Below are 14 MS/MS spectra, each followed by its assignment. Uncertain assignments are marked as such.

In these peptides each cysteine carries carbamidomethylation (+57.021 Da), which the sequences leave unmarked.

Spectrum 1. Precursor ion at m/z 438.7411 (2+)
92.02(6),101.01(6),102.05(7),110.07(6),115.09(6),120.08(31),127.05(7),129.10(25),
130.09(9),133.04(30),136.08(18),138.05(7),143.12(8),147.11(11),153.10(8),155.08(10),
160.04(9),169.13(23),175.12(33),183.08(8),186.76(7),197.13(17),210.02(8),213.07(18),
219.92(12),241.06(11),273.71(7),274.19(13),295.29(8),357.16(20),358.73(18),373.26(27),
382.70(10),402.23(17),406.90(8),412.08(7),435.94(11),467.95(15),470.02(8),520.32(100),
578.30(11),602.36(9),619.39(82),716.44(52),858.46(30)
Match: CPVFVVR, probability 0.99
Explained intensity: 57%; Protein's organism: Homo sapiens; Measured neutral mass: 875.468 Da
Fragment annotation: 520.32: y4 | 619.39: y5 | 716.44: y6 | 175.12: y1 | 120.08: imm F | 133.04: a1 | 373.26: y3 | 169.13: int PV-CO | 357.16: b3 | 358.73: y6^2 | 197.13: int PV | 274.19: y2 | 602.36: y5-NH3

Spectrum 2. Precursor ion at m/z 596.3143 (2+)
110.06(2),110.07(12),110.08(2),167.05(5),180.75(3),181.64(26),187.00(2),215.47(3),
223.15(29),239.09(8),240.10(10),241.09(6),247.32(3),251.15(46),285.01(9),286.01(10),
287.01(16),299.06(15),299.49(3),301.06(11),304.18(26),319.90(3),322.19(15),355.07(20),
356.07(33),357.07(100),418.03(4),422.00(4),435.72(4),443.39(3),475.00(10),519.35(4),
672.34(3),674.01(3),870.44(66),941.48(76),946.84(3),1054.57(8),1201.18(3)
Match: HLAPTGNAPASR, probability 0.90
Explained intensity: 47%; Measured neutral mass: 1190.614 Da
Fragment annotation: 941.48: y10 | 870.44: y9 | 251.15: b2 | 223.15: a2 | 304.18: b3-H2O | 322.19: b3 | 110.07: imm H | 1054.57: y11 | 435.72: y9^2 | 672.34: y7

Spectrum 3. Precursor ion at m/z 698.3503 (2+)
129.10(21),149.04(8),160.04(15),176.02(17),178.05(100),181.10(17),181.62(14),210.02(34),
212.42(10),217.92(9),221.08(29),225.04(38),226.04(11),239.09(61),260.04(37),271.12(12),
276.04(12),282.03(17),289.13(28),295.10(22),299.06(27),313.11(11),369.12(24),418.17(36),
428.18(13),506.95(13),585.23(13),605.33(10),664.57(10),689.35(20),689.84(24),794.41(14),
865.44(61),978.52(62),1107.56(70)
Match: CKEIAEELFTR, probability 0.90
Explained intensity: 35%; Protein's organism: Homo sapiens; Measured neutral mass: 1394.686 Da
Fragment annotation: 1107.56: y9 | 978.52: y8 | 865.44: y7 | 418.17: b3 | 289.13: b2 | 689.84: p-NH3^2 | 689.35: p-H2O^2 | 794.41: y6 | 271.12: b2-H2O

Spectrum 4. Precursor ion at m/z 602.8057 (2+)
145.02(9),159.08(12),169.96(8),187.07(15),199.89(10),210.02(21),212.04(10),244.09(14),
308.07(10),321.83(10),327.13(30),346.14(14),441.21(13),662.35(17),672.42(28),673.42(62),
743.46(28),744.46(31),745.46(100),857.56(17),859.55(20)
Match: EGGSMARQLQK, probability 0.90
Explained intensity: 20%; Protein's organism: Homo sapiens; Measured neutral mass: 1203.597 Da
Fragment annotation: 743.46: y6 | 672.42: y5 | 187.07: b2 | 244.09: b3 | 159.08: a2

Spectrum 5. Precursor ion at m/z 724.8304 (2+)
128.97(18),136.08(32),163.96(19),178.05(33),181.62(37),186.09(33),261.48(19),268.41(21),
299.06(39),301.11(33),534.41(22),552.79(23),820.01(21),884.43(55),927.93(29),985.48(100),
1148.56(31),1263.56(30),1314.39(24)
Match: ANDYTTEYSASVK, probability 0.90
Explained intensity: 51%; Measured neutral mass: 1447.646 Da
Fragment annotation: 985.48: y9 | 884.43: y8 | 301.11: b3 | 186.09: b2 | 136.08: imm Y | 1148.56: y10 | 1263.56: y11

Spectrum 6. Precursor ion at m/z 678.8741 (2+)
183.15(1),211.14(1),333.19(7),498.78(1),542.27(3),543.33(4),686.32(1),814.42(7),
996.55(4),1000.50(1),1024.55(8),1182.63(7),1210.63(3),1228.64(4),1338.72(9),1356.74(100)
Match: GNRVDGSKPIWK, probability 0.90
Explained intensity: 89%; Protein's organism: Homo sapiens; Measured neutral mass: 1355.734 Da
Fragment annotation: 1356.74: p | 1024.55: b10 | 814.42: b8 | 1182.63: a11 | 333.19: y2 | 543.33: y4 | 996.55: a10 | 1210.63: b11 | 542.27: b5 | 686.32: b7

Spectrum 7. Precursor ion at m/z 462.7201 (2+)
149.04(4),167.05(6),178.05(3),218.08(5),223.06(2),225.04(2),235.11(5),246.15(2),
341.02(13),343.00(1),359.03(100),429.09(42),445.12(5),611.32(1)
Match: [Gln->pyro-Glu]-QAMHLDAR, probability 0.90
Explained intensity: 2%; Protein's organism: Homo sapiens; Measured neutral mass: 923.426 Da
Fragment annotation: 246.15: y2 | 611.32: y5

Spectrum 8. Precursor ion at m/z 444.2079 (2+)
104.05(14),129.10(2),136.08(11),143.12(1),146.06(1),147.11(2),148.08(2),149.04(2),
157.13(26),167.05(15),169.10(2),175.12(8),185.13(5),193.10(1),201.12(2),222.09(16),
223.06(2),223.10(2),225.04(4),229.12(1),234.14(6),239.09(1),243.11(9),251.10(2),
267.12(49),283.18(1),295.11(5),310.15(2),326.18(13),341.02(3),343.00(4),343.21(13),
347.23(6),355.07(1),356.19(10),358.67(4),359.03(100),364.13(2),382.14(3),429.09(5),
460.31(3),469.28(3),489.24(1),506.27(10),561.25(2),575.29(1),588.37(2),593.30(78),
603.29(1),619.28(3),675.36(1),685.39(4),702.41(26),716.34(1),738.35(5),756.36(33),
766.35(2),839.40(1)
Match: MYSYPAR, probability 0.99
Explained intensity: 47%; Protein's organism: Homo sapiens; Measured neutral mass: 886.401 Da
Fragment annotation: 593.30: y5 | 267.12: a2 | 756.36: y6 | 104.05: imm M | 343.21: y3 | 326.18: y3-NH3 | 136.08: imm Y | 506.27: y4 | 175.12: y1 | 738.35: y6-H2O | 295.11: b2 | 382.14: b3 | 364.13: b3-H2O | 251.10: int YS | 169.10: int PA | 575.29: y5-H2O | 489.24: y4-NH3

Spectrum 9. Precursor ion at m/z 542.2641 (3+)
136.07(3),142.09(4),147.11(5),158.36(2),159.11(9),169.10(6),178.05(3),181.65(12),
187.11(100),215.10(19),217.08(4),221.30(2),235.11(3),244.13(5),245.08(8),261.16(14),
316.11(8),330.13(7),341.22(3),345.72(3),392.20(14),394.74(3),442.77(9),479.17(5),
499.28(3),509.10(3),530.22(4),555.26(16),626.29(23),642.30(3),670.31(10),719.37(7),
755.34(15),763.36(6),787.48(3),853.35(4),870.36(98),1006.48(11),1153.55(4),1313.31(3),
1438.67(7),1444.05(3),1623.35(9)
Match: VSVGEFSAEGEGNSKK, probability 0.90
Explained intensity: 37%; Protein's organism: Homo sapiens; Measured neutral mass: 1623.770 Da
Fragment annotation: 187.11: b2 | 1006.48: y10 | 670.31: y13^2 | 159.11: a2 | 316.11: int EGE | 719.37: y7 | 1438.67: y14 | 763.36: y15^2 | 169.10: b2-H2O | 147.11: y1 | 244.13: int SVG | 1153.55: y11

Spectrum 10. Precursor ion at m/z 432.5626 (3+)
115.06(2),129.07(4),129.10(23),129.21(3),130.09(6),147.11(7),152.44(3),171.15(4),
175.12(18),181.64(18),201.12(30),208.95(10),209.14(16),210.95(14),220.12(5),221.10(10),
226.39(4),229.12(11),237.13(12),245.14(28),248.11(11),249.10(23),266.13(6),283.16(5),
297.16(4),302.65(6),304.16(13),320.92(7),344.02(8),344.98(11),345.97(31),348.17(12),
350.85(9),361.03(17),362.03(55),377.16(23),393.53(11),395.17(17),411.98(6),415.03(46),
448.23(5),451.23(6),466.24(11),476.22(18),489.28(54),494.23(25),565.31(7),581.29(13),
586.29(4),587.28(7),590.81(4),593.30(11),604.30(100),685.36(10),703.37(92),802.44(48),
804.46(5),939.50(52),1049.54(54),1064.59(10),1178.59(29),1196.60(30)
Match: VEQHVVDGKER, probability 0.99
Explained intensity: 65%; Protein's organism: Homo sapiens; Measured neutral mass: 1294.666 Da
Fragment annotation: 604.30: y5 | 703.37: y6 | 1049.54: y9-H2O | 489.28: y4 | 939.50: y8 | 802.44: y7 | 1196.60: y10 | 201.12: a2 | 1178.59: y10-H2O | 245.14: y4^2 | 494.23: b4 | 377.16: int EQH-H2O | 476.22: b4-H2O | 175.12: y1 | 395.17: int EQH | 209.14: int HV-CO | 304.16: y2 | 237.13: int HV | 229.12: b2 | 593.30: b5 | 466.24: a4 | 685.36: y6-H2O | 587.28: y5-NH3 | 565.31: a5 | 302.65: y5^2 | 266.13: int QH | 451.23: int HVVD | 586.29: y5-H2O | 297.16: b5^2

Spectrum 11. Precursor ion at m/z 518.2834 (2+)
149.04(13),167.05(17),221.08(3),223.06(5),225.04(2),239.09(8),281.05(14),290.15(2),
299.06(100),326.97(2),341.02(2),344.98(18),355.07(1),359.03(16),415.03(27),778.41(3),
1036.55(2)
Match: ASVSQAVFAR, probability 0.60
Measured neutral mass: 1034.552 Da
Fragment annotation: 778.41: y7

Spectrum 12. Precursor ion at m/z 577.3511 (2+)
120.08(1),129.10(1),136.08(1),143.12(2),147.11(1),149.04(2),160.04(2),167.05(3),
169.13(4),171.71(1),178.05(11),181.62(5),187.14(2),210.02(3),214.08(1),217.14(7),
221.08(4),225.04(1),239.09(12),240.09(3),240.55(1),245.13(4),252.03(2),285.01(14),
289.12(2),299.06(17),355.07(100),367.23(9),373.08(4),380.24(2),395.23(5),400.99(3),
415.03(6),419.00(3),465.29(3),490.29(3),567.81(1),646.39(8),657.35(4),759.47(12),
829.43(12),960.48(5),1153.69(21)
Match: YLIQKLFTK, probability 0.85
Explained intensity: 18%; Protein's organism: Homo sapiens; Measured neutral mass: 1152.688 Da
Fragment annotation: 1153.69: p | 759.47: b6 | 646.39: b5 | 395.23: y3 | 490.29: y4-H2O | 380.24: b6^2 | 129.10: y1-H2O | 136.08: imm Y | 147.11: y1 | 120.08: imm F

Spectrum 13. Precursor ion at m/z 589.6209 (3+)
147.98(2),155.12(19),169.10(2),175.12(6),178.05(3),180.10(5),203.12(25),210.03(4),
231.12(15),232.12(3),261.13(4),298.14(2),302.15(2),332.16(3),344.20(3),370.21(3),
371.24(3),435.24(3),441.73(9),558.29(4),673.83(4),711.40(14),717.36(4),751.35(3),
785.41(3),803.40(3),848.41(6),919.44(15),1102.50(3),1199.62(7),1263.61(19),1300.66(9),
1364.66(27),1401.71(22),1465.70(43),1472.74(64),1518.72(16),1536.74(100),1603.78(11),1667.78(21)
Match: VMATTGGTNLRDDIM[Oxidation]R, probability 0.90
Explained intensity: 78%; Protein's organism: Homo sapiens; Measured neutral mass: 1765.841 Da
Fragment annotation: 1536.74: y14 | 1472.74: y14-CH4SO | 1465.70: y13 | 1364.66: y12 | 203.12: a2 | 1401.71: y13-CH4SO | 1667.78: y15 | 1263.61: y11 | 1518.72: y14-H2O | 231.12: b2 | 1603.78: y15-CH4SO | 1300.66: y12-CH4SO | 1199.62: y11-CH4SO | 175.12: y1 | 673.83: y12-H2O^2 | 261.13: int IM[Oxidation] | 435.24: y3 | 371.24: y3-CH4SO | 302.15: b3

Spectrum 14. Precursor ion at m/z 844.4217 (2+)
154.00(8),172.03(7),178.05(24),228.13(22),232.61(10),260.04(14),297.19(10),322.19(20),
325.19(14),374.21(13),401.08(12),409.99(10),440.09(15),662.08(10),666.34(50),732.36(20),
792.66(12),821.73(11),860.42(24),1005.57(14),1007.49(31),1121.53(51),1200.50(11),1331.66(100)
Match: GGLEPINFQTAADQAR, probability 0.90
Explained intensity: 63%; Protein's organism: Gallus gallus; Measured neutral mass: 1686.829 Da
Fragment annotation: 1331.66: y12 | 1121.53: y10 | 666.34: y12^2 | 1007.49: y9 | 860.42: y8 | 228.13: b3 | 732.36: y7 | 325.19: int PIN | 374.21: y3

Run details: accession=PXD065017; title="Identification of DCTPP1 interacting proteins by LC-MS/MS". The analysed material came from Homo sapiens. Proteolysis: trypsin. Data were collected on Orbitrap Eclipse. Multiply charged fragments may be listed at their singly charged m/z, since the data were charge-deconvoluted.